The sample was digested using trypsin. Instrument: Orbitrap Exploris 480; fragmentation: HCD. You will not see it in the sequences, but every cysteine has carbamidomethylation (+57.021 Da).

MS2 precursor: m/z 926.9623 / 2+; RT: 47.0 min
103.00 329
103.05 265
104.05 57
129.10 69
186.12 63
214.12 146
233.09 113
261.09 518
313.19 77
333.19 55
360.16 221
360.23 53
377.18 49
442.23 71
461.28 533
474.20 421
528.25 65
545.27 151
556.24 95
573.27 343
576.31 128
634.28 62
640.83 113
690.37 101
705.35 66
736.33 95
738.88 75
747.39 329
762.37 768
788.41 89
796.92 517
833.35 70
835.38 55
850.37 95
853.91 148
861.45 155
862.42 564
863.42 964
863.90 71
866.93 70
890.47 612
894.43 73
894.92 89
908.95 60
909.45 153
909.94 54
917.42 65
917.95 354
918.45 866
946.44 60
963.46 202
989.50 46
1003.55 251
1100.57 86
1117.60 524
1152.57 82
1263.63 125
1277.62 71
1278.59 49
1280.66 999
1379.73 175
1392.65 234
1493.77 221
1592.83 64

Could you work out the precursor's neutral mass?
The neutral mass is 1851.910 Da, from (m/z − 1.00728) × 2.

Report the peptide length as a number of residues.
Its length is 16 residues.

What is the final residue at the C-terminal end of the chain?
Residue: lysine (K).

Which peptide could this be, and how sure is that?
MEVNVYNIKGEDTGRK
Certainty: 99%
Close rivals: -

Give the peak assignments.
y3: 360.23
y4: 461.28
y5: 576.31
y6: 705.35
y7: 762.37
y8: 890.47
y9: 1003.55
y10: 1117.60
y11: 1280.66
y11^2: 640.83
y12: 1379.73
y12^2: 690.37
y13: 1493.77
y13^2: 747.39
y14: 1592.83
y14^2: 796.92
y15^2: 861.45
b2: 261.09
b3: 360.16
b4: 474.20
b5: 573.27
b6: 736.33
b7: 850.37
b8: 963.46
b11: 1277.62
b12: 1392.65
b15^2: 853.91
y1-H2O: 129.10
y10-NH3: 1100.57
y11-NH3: 1263.63
y13-NH3^2: 738.88
y14-NH3^2: 788.41
b5-NH3: 556.24
b7-NH3: 833.35
b8-NH3: 946.44
a2: 233.09
a5: 545.27
prec-H2O^2: 917.95
prec-NH3^2: 918.45
internal KG: 186.12
internal VN: 214.12
internal VNV: 313.19
internal EVNV: 442.23
M immonium: 104.05